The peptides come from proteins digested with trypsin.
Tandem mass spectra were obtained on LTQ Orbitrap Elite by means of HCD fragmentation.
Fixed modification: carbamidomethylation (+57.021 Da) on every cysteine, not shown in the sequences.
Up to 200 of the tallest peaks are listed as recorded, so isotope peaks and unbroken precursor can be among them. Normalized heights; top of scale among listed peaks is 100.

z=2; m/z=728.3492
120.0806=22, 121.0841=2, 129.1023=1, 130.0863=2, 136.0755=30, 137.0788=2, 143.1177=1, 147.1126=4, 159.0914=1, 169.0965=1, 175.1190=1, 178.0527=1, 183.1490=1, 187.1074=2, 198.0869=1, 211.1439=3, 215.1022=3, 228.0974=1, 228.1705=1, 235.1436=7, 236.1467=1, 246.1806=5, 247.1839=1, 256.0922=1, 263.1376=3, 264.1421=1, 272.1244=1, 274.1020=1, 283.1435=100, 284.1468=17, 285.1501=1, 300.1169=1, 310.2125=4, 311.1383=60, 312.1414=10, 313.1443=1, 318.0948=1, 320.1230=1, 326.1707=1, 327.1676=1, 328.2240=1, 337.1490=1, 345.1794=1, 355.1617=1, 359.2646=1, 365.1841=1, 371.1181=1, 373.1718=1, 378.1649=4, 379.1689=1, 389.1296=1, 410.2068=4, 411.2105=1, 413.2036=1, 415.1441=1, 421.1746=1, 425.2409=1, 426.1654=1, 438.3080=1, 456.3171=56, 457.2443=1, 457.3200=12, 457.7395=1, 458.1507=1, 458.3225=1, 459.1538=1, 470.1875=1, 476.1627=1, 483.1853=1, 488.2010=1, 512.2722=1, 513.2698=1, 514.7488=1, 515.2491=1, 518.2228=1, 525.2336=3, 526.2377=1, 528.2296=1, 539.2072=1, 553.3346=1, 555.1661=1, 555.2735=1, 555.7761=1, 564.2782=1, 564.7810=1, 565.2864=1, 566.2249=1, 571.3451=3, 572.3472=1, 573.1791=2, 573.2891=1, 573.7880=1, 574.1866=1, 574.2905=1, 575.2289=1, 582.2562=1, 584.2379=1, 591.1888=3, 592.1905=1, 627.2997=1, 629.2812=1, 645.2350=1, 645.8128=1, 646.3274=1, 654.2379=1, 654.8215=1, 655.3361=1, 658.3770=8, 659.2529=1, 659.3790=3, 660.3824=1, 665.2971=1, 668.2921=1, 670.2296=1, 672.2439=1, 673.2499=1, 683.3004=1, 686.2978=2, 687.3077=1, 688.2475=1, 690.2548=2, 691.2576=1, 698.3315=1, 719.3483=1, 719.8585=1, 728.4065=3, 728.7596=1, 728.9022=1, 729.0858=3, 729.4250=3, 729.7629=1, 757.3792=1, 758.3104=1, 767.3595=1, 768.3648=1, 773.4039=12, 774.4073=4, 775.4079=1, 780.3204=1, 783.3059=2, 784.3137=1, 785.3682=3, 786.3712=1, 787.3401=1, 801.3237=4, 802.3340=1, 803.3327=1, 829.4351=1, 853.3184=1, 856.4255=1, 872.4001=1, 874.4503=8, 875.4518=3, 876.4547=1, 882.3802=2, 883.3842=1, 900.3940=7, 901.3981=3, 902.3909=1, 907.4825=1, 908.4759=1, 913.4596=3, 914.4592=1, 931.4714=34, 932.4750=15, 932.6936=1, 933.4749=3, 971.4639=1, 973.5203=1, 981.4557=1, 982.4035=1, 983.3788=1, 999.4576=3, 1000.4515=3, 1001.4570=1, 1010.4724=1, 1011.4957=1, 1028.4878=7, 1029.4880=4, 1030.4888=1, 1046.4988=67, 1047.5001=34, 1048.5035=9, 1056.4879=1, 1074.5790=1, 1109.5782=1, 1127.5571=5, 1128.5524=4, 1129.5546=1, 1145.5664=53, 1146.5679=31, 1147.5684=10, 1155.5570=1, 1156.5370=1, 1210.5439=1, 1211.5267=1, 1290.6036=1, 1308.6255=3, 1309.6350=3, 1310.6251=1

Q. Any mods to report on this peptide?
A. No, none to report.

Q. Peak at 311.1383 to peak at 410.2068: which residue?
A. Subtraction gives 99.0685, which matches the residue mass of valine (V) (99.0684).

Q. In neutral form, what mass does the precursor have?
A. In daltons, 1454.684, from (m/z − 1.00728) × 2.

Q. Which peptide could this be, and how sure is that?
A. FYVDGTDSDPLVK
Confidence: 99%

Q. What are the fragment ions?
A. 283.1435 is a2, 1046.4988 is y10, 311.1383 is b2, 456.3171 is y4, 1145.5664 is y11, 931.4714 is y9, 1047.5001 is y10 iso1, 1146.5679 is y11 iso1, 136.0755 is immonium Y, 120.0806 is immonium F, 284.1468 is a2 iso1, 932.4750 is y9 iso1, 773.4039 is y7, 457.3200 is y4 iso1, 312.1414 is b2 iso1, 1147.5684 is y11 iso2, 1048.5035 is y10 iso2, 658.3770 is y6, 874.4503 is y8, 235.1436 is YV-CO internal, 1028.4878 is y10-H2O, 246.1806 is y2, 1127.5571 is y11-H2O, 774.4073 is y7 iso1, 410.2068 is b3, 1029.4880 is y10-H2O iso1, 147.1126 is y1, 378.1649 is YVD internal, 310.2125 is PLV internal, 1128.5524 is y11-H2O iso1, 933.4749 is y9 iso2, 1308.6255 is y12, 215.1022 is VD internal, 525.2336 is b4, 211.1439 is PL internal, 875.4518 is y8 iso1, 263.1376 is YV internal, 1309.6350 is y12 iso1, 659.3790 is y6 iso1, 913.4596 is y9-H2O, 571.3451 is y5, 137.0788 is immonium Y iso1, 130.0863 is y1-NH3, 187.1074 is VD-CO internal, 121.0841 is immonium F iso1, 458.3225 is y4 iso2, 129.1023 is y1-H2O, 1030.4888 is y10-H2O iso2, 425.2409 is DPLV internal, 1129.5546 is y11-H2O iso2, 914.4592 is y9-H2O iso1, 183.1490 is PL-CO internal, 285.1501 is a2 iso2, 573.2891 is y11²⁺, 564.2782 is y11-H2O²⁺, 514.7488 is y10-H2O²⁺, 272.1244 is VDG internal, 313.1443 is b2 iso2, 389.1296 is DGTD internal, 236.1467 is YV-CO internal iso1, 411.2105 is b3 iso1, 274.1020 is DGT internal, 379.1689 is YVD internal iso1, 359.2646 is y3, 515.2491 is y10-H2O²⁺ iso1, 526.2377 is b4 iso1, 228.1705 is y2-H2O, 876.4547 is y8 iso2, 654.8215 is y12²⁺, 413.2036 is SDPL internal, 775.4079 is y7 iso2, 326.1707 is DPL internal, 564.7810 is y11-H2O²⁺ iso1, 572.3472 is y5 iso1, 645.8128 is y12-H2O²⁺, 256.0922 is DGT-H2O internal, 438.3080 is y4-H2O, 247.1839 is y2 iso1, 373.1718 is VDGT internal, 582.2562 is b5, 683.3004 is b6, 553.3346 is y5-H2O, 719.3483 is precursor-H2O²⁺, 264.1421 is YV internal iso1, 318.0948 is DSD internal, 660.3824 is y6 iso2, 780.3204 is b7-H2O, 573.7880 is y11²⁺ iso1, 565.2864 is y11-H2O²⁺ iso2, 415.1441 is DSDP internal, 300.1169 is SDP internal, 665.2971 is b6-H2O, 574.2905 is y11²⁺ iso2